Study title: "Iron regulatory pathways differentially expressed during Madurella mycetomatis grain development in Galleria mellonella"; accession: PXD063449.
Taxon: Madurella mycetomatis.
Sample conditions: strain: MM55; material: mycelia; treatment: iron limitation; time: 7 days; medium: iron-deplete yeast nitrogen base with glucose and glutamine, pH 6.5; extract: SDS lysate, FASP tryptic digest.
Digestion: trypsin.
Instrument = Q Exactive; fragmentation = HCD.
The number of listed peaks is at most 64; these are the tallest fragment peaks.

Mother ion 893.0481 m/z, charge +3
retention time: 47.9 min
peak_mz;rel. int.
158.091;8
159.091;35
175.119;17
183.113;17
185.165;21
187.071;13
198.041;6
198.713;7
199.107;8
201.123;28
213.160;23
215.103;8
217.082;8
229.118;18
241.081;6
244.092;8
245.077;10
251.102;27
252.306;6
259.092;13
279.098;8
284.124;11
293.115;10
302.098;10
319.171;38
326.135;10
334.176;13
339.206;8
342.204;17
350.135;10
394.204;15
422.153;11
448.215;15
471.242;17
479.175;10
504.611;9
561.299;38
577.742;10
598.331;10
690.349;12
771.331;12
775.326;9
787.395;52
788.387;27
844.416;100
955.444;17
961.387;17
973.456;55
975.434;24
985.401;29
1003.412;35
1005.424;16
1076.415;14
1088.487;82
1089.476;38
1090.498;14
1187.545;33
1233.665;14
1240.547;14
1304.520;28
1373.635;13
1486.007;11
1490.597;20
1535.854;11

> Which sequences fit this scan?
EVDMRDQEWDGEVDEGPELEGSR
Estimated confidence: 99%

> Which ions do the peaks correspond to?
158.091 y1-NH3+, 159.091 W immonium, 175.119 y1+, 187.071 internal-GE, 201.123 a2+, 215.103 internal-VD, 217.082 internal-DE-CO, 229.118 b2+, 244.092 internal-DQ, 245.077 internal-DE, 284.124 internal-EGP, 302.098 internal-DGE, 319.171 y3+, 326.135 b3-H2O+, 394.204 y7++, 448.215 y4+, 561.299 y5+, 690.349 y6+, 787.395 y7+, 844.416 y8+, 955.444 y9-H2O+, 973.456 y9+, 985.401 b8-H2O+, 1003.412 b8+, 1088.487 y10+, 1187.545 y11+, 1304.520 b10+, 1490.597 b12+

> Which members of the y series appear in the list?
y1, y3, y4, y5, y6, y7, y8, y9, y10 and y11.

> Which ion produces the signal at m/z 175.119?
m/z 175.119 = y1+; the last residue (R), charge 1+.

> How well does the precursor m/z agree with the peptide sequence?
theoretical_mz=893.0488; error=-0.8 ppm.

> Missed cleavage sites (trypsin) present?
No cut occurred after R5, so the count is 1.